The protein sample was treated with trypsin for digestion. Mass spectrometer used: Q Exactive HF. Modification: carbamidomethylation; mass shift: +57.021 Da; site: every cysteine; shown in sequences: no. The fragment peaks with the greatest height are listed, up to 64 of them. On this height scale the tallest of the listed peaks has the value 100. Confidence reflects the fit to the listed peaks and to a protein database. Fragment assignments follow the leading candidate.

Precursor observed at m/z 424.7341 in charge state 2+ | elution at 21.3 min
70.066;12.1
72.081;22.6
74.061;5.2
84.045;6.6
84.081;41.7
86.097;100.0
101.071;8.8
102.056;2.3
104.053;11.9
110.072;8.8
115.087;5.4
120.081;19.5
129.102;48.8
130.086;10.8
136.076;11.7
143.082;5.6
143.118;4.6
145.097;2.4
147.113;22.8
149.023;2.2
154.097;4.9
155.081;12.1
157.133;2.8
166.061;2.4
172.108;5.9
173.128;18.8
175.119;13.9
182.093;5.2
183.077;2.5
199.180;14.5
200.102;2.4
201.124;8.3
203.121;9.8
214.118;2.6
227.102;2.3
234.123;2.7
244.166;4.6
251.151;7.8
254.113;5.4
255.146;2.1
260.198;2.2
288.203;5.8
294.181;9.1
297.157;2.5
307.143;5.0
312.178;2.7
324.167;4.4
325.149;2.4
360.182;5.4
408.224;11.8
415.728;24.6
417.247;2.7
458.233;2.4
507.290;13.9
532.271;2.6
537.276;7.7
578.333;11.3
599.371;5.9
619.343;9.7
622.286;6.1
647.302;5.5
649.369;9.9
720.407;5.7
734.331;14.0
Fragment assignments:
V immonium 72.081
Q-NH3 immonium 84.045
K-NH3 immonium 84.081
a1 101.071
F immonium 120.081
y1-H2O 129.102
y1-NH3 130.086
y1 147.113
a2 172.108
b2-H2O 182.093
b2-NH3 183.077
b2 200.102
int(AAA) 214.118
b3-NH3 254.113
y2 294.181
b4-H2O 324.167
b4-NH3 325.149
y3 408.224
prec-H2O^2 415.728
y4 507.290
b6-H2O 537.276
y5 578.333
y6 649.369
y7 720.407
Proposed peptide: QAAAVNFK
Certainty: near certain, 99%
Alternatives: none found
Elemental formula: C38H61N11O11
Calculated monoisotopic mass: 847.4552 Da
Mass error: -1.8 ppm
Cleavages seen: 7 of 7
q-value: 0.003
Order not shown by the fragments: none